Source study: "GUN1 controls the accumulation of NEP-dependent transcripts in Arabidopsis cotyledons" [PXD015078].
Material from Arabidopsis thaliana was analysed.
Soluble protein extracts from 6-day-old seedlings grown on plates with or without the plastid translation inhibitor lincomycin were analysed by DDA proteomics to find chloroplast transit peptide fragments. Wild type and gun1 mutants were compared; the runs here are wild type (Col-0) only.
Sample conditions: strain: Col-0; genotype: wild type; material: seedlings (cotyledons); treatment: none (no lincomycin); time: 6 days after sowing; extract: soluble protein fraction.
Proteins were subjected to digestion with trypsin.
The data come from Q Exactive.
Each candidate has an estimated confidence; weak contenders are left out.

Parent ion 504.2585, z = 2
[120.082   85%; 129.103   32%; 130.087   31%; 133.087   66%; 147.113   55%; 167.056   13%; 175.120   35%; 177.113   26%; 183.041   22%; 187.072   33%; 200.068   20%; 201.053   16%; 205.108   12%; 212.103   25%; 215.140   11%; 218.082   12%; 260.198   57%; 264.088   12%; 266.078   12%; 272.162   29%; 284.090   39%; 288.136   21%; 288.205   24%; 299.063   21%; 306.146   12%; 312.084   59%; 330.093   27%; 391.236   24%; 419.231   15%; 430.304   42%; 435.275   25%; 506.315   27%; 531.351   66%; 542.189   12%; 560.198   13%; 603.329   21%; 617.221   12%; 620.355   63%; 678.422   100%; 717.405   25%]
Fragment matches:
y1 +K: 147.113
y2 +L: 260.198
y4 +GL: 430.304
y5 +T: 531.351
y6 +F: 678.422
b2 +[Formyl]-DG: 201.053
b3 +E: 330.093
y1-H2O: 129.103
y1-NH3: 130.087
b2-H2O: 183.041
b3-H2O: 312.084
b5-H2O: 560.198
b6-H2O: 617.221
internal GE: 187.072
internal TGL: 272.162
internal FTG-H2O: 288.136
internal FTG: 306.146
internal FTGL: 419.231
F immonium: 120.082
Assignment: [Formyl]-DGEFTGLLK
Confidence in the match: leaning, 80%